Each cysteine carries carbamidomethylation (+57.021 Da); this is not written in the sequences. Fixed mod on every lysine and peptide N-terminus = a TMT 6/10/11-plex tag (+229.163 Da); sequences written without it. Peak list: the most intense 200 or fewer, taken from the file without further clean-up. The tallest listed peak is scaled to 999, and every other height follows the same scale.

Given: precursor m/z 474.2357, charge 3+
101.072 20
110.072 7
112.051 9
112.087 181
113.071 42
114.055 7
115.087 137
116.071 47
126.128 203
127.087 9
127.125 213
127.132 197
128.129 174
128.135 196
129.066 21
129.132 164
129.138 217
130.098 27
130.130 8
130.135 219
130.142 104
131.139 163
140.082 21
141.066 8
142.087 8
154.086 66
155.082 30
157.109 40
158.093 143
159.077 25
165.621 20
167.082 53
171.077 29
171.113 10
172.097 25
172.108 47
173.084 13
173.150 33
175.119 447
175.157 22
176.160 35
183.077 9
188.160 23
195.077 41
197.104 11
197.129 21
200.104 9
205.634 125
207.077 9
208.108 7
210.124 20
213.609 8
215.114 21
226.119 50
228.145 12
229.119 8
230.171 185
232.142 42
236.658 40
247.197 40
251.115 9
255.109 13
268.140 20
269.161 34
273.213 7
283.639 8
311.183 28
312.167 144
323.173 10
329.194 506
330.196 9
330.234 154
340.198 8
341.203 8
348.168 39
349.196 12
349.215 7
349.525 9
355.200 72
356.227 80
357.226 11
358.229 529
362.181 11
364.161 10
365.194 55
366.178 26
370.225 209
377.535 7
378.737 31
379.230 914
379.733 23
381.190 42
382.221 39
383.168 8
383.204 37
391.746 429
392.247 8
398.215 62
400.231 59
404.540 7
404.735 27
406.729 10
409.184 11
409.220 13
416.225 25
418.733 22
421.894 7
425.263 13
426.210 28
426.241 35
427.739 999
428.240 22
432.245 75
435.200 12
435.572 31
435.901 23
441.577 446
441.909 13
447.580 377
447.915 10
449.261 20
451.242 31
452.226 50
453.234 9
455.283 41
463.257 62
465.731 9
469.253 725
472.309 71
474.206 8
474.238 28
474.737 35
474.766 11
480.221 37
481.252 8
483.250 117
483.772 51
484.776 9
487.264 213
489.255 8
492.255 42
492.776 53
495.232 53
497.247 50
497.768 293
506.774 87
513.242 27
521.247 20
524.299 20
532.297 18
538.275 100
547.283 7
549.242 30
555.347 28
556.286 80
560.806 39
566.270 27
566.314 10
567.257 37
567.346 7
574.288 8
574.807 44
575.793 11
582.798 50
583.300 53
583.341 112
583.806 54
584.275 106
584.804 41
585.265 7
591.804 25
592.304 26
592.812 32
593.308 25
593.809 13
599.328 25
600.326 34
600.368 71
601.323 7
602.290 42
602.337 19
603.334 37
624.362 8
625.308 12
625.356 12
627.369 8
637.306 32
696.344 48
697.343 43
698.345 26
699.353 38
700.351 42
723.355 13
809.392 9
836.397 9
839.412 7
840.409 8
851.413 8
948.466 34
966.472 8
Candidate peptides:
1. QPQRDAS(+79.97)PGR (0.99)
Modified residues: phosphorylation on S7 | Chemical formula: C52[13C]4H95N19[15N]O21P | Calculated monoisotopic mass: 1419.6823 Da | Precursor mass error: +2.1 ppm | Explained intensity: 57% | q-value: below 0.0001 | Protein: Synapsin-1 (Syn1, O88935) | Protein positions: 421-430 | Protein's organism: Mus musculus | Neutral mass: 1419.685 Da | Stretches of unproven order: none
Explained peaks:
- b5^2, 427.739
- y5-H3PO4, 469.253
- b1, 358.229
- y3, 329.194
- y1, 175.119
- p-H3PO4^3, 441.577
- b7-H3PO4^2, 497.768
- reporter ion, 130.135
- reporter ion, 129.138
- reporter ion, 127.125
- b4^2, 370.225
- reporter ion, 126.128
- reporter ion, 127.132
- reporter ion, 128.135
- cleaved tag, 230.171
- R-NH3 immonium, 112.087
- reporter ion, 128.129
- reporter ion, 129.132
- reporter ion, 131.139
- a1, 330.234
- y3-NH3, 312.167
- y1-NH3, 158.093
- y9-H3PO4^2, 483.250
- b3, 583.341
- y6-H3PO4, 584.275
- reporter ion, 130.142
- b6^2, 463.257
- y4-H3PO4, 398.215
- int. PQ, 226.119
- int. PQRD, 497.247
- b9-H3PO4^2, 574.807
- y2, 232.142
- b2, 455.283
- y1-H2O, 157.109
- int. PQR, 382.221
- int. PG, 155.082
- p^3, 474.238
- y3-H2O, 311.183
- a3, 555.347
- b5-H2O^2, 418.733
- b5^2 13C, 428.240
- y2-NH3, 215.114
- Q immonium, 101.072
- p-H3PO4^3 13C, 441.909
- b3-NH3, 566.314
- int. PG-CO, 127.087
- y3 13C, 330.196
- reporter ion, 130.130

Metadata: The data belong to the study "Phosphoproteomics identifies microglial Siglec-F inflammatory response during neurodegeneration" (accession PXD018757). Organism: Mus musculus. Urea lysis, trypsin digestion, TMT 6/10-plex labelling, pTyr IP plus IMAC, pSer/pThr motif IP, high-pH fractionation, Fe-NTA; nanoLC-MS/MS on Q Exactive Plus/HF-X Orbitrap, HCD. Conditions of this sample: method: TMT labelled, phosphopeptide enrichment, LC-MS/MS. For digestion, trypsin was used. The method of fragmentation was HCD.